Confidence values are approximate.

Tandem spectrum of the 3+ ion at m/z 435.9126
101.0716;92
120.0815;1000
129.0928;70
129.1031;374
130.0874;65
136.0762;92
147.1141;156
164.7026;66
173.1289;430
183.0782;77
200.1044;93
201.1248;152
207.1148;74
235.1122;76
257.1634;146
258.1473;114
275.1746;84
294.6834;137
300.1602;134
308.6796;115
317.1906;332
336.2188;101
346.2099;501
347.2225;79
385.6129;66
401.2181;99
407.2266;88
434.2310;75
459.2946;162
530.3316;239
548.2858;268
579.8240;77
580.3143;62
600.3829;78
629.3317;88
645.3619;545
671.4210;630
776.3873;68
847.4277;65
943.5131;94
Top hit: FSKNALDAIAQK, probability 99%
Modifications: none; Formula: C58H96N16O18; Calculated monoisotopic mass: 1304.7089 Da; Cleavages seen: 10 of 11; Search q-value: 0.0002; Protein match: ATP-dependent Clp protease ATP-binding subunit ClpX (clpX, A0A4P6I2L7); Measured neutral mass: 1304.716 Da; Residues whose order the peaks leave open: N4-A5
Matched peaks: 147.1141 [y1] | 275.1746 [y2] | 346.2099 [y3] | 459.2946 [y4] | 530.3316 [y5] | 645.3619 [y6] | 943.5131 [y9] | 579.8240 [y11^2+] | 235.1122 [b2] | 548.2858 [b5] | 776.3873 [b7] | 847.4277 [b8] | 580.3143 [b11^2+] | 129.1031 [y1-18] | 130.0874 [y1-17] | 257.1634 [y2-18] | 258.1473 [y2-17] | 207.1148 [a2] | 200.1044 [int(AQ)] | 401.2181 [int(SKNA)] | 101.0716 [Q immonium] | 120.0815 [F immonium]

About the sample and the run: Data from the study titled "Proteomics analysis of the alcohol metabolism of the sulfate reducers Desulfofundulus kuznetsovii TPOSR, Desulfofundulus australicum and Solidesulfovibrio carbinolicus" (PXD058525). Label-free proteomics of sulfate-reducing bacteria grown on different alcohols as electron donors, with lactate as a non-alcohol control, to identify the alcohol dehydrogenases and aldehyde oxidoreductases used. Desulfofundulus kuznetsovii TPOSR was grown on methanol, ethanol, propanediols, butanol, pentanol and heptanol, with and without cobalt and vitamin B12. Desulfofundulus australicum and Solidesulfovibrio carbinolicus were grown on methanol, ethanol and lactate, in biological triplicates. Sample conditions: material: cells; genotype: wild type; treatment: electron donor: ethanol; dose: 20 mM; medium: sulfate basal medium with cobalt and vitamin B12; time: mid-exponential phase. Enzymatic digestion was performed using trypsin. Measured on Orbitrap Exploris 480 (HCD).